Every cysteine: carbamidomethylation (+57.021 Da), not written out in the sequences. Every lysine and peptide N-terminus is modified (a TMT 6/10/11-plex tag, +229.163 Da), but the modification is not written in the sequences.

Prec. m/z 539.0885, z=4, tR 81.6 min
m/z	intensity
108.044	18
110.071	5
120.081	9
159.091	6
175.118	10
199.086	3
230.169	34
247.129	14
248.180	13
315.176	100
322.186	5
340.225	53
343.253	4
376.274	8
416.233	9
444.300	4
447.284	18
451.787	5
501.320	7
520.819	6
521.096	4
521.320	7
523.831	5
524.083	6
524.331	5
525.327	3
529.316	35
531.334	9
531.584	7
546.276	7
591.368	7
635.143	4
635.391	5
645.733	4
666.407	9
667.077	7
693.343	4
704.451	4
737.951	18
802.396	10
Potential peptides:
- LTFLVAQKDFRK - 0.99
Modifications: only the fixed ones | Matched intensity: 29% | Bonds covered: 6 of 11 | Protein match: Acetyl-CoA carboxylase 1 (Acaca, Q5SWU9) | Taxon: Mus musculus | Order not shown by the fragments: V5-D9, F10-R11
Assigned peaks:
108.044	18	none
110.071	5	none
120.081	9	imm. F
159.091	6	none
175.118	10	none
199.086	3	none
230.169	34	tag ion
247.129	14	none
248.180	13	none
315.176	100	none
322.186	5	none
340.225	53	y3++
343.253	4	b1
376.274	8	y1
416.233	9	none
444.300	4	b2
447.284	18	none
451.787	5	none
501.320	7	none
520.819	6	none
521.096	4	none
521.320	7	none
523.831	5	none
524.083	6	none
524.331	5	none
525.327	3	none
529.316	35	none
531.334	9	none
531.584	7	none
546.276	7	none
591.368	7	b3
635.143	4	none
635.391	5	none
645.733	4	none
666.407	9	none
667.077	7	none
693.343	4	none
704.451	4	b4
737.951	18	b9++
802.396	10	none

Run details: Biological source: Mus musculus. Sample conditions: material: CD4+ T cell blasts; extract: streptavidin affinity purification; mixed: p110δ-AviTag vs control pull-down, unstimulated vs TCR-stimulated. enzyme=trypsin. Instrument = Q Exactive Plus; fragmentation = HCD.